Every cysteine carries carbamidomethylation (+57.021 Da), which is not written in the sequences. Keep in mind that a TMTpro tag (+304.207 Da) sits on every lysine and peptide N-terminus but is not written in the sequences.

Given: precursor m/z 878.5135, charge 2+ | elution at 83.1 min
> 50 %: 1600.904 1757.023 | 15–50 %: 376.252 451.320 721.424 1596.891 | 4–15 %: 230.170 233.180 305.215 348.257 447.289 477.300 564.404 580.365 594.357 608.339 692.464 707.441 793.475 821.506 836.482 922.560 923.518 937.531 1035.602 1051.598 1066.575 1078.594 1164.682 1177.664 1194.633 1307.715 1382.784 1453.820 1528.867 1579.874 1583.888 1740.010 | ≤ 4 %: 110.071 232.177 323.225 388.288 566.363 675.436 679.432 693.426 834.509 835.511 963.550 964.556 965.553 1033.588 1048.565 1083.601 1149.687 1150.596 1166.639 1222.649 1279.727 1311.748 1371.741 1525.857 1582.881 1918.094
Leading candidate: ATMLIENVEK
Certainty: 99%
PTMs: only the fixed ones
Formula: C65[13C]14H136N14[15N]4O23S
Calculated mass: 1755.0098 Da
Matched intensity: 22%
Cleavages seen: 9 of 9
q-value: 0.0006
From protein: Long-chain-fatty-acid--CoA ligase 5 (Acsl5, O88813)
Precursor neutral mass: 1755.012 Da
Residues the ladder does not order: none
Assigned peaks: cleaved tag 305.215, a1 348.257, b1 376.252, y1 451.320, b2 477.300, y2 580.365, b3 608.339, y3 679.432, a4 693.426, b4 721.424, y4 793.475, b5 834.509, b6 963.550, b6 M+1 964.556, b6 M+2 965.553, y6 1035.602, y8 1279.727

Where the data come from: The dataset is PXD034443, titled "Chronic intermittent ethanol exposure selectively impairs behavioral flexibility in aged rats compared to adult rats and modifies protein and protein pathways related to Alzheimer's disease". Sample origin: Rattus norvegicus. Experimental condition: material: hippocampus; time: young adult (8 weeks old at start); tmt mix: ethanol gavage and water gavage rats; fraction: 5. Enzyme: trypsin. Acquired on Q Exactive HF.